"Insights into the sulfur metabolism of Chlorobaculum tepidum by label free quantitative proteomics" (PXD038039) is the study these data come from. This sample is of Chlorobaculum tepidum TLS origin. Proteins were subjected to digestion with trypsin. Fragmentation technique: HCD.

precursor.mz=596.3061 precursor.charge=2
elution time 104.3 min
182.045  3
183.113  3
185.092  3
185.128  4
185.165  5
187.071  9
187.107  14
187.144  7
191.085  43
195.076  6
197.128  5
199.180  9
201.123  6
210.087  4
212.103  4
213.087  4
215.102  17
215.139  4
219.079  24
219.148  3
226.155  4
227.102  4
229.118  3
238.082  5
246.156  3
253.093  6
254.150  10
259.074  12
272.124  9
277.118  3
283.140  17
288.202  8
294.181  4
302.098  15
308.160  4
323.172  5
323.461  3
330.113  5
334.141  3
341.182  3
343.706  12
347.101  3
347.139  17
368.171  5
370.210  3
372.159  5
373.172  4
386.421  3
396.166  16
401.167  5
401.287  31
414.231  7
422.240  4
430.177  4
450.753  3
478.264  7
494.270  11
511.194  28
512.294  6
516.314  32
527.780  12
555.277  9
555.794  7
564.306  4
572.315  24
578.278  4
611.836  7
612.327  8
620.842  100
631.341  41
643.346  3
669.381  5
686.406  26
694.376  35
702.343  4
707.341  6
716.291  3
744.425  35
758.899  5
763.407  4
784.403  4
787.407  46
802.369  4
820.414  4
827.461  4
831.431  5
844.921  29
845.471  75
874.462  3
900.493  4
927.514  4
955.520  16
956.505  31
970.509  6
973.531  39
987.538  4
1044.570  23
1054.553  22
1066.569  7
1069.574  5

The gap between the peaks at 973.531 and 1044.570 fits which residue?
The distance between the peaks is 71.039, which fits the residue mass of alanine (A), 71.037.

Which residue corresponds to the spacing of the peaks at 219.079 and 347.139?
They sit 128.060 apart, and that matches glutamine (Q) (residue mass 128.059).

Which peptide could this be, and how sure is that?
M(ox)AQTLDDLIR
Est. probability: 99%
Also possible: nothing close

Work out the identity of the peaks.
191.085  a2
219.079  b2
283.140  b3-CH4SO
288.202  y2
330.113  b3-NH3
347.139  b3
401.287  y3
414.231  y7-H2O(2+)
430.177  b4-H2O
478.264  y8-H2O(2+)
516.314  y4
564.306  precursor-CH4SO(2+)
631.341  y5
744.425  y6
827.461  y7-H2O
845.471  y7
955.520  y8-H2O
956.505  y8-NH3
973.531  y8
1044.570  y9
Apparently also in the isolation window: VDGEFPGVSVDAGGGLRR [z=3] - b2 215.102, b3 272.124, b4 401.167, y7 686.406, y10 987.538